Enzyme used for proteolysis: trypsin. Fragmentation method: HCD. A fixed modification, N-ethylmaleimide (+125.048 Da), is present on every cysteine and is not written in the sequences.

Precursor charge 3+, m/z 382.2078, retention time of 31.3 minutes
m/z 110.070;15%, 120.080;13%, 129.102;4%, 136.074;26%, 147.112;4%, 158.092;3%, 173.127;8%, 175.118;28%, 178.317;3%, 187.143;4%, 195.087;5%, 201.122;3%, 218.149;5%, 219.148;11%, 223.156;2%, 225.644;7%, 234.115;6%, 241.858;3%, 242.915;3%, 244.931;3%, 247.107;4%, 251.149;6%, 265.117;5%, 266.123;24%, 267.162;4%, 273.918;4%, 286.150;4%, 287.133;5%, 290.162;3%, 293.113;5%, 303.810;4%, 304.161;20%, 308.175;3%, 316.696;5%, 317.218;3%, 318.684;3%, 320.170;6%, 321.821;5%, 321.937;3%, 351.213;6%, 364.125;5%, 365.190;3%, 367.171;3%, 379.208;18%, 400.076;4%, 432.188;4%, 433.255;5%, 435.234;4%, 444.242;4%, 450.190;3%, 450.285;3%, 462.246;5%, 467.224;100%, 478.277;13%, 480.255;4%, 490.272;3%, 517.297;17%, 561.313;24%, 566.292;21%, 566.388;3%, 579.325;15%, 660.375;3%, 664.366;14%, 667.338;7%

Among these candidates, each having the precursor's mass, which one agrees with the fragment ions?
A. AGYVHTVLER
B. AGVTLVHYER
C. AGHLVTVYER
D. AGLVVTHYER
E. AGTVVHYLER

The answer is C, AGHLVTVYER.

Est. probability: 0.99
Interpreted peaks: imm. H = 110.070 | imm. Y = 136.074 | y1-NH3 = 158.092 | VT-CO internal = 173.127 | y1 = 175.118 | GH internal = 195.087 | VT internal = 201.122 | HL-CO internal = 223.156 | y3++ = 234.115 | HL internal = 251.149 | YE-CO internal = 265.117 | b3 = 266.123 | y2-H2O = 286.150 | y2-NH3 = 287.133 | b6++ = 290.162 | YE internal = 293.113 | y2 = 304.161 | a4 = 351.213 | b4 = 379.208 | y3 = 467.224 | b5 = 478.277 | b6-H2O = 561.313 | y4 = 566.292 | b6 = 579.325 | b7-H2O = 660.375 | y5 = 667.338